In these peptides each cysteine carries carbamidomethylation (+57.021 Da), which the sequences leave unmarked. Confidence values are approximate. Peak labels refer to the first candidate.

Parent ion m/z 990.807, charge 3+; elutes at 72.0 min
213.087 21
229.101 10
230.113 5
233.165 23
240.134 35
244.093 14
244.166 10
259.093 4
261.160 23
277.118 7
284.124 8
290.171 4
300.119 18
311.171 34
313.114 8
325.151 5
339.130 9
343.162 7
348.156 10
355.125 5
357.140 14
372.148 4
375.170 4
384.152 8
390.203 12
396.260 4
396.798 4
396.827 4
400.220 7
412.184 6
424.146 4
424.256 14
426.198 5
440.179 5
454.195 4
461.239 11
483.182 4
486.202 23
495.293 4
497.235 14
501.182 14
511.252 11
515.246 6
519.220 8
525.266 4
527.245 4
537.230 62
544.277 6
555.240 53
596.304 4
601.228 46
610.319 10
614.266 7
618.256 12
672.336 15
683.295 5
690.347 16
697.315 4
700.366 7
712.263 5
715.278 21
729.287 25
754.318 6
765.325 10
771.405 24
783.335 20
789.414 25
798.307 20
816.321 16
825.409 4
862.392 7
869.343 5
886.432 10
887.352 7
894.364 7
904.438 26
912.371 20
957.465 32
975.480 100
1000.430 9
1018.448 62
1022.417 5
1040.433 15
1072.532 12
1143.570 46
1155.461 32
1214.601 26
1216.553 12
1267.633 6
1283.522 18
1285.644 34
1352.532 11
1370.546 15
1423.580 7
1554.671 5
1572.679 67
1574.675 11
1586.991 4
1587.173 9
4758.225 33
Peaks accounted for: {"290.171": "y3", "1018.448": "y9", "1216.553": "y11", "1572.679": "y15", "261.160": "b2", "390.203": "b3", "461.239": "b4", "690.347": "b6", "789.414": "b7", "904.438": "b8", "975.480": "b9", "1072.532": "b10", "1143.570": "b11", "1214.601": "b12", "1285.644": "b13", "400.220": "y4-H2O", "515.246": "y5-H2O", "1554.671": "y15-H2O", "544.277": "b5-H2O", "672.336": "b6-H2O", "771.405": "b7-H2O", "886.432": "b8-H2O", "957.465": "b9-H2O", "1267.633": "b13-H2O", "233.165": "a2", "213.087": "internal PD", "229.101": "internal PM", "230.113": "internal TQ", "240.134": "internal APA", "244.093": "internal QD", "277.118": "internal FE", "284.124": "internal DAP", "300.119": "internal PDS", "311.171": "internal APAA", "343.162": "internal QVD", "348.156": "internal FEA", "357.140": "internal PDSG", "424.256": "internal PAAAI", "454.195": "internal PDSGP", "486.202": "internal PMEQ", "555.240": "internal PDSGPT", "601.228": "internal PMEQD", "729.287": "internal PMEQDQ"}
Candidate sequences:
  LFEATQVDAPAAAIPDSGPTPMEQDQSAL 99%
PTMs: none | Elemental formula: C128H200N32O47S | Explained intensity: 62% | Bonds covered: 15 of 28 | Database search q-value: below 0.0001 | Protein: Proteasome subunit alpha type (A0A5K4F0M9) | Location: 235-263 | Species: Schistosoma mansoni | Observed mass: 2969.399 Da

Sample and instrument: Organism(s): Schistosoma mansoni. Recorded for this sample: material: esophageal fragment; time: adult, 45 days after mouse infection. Proteins were subjected to digestion with trypsin.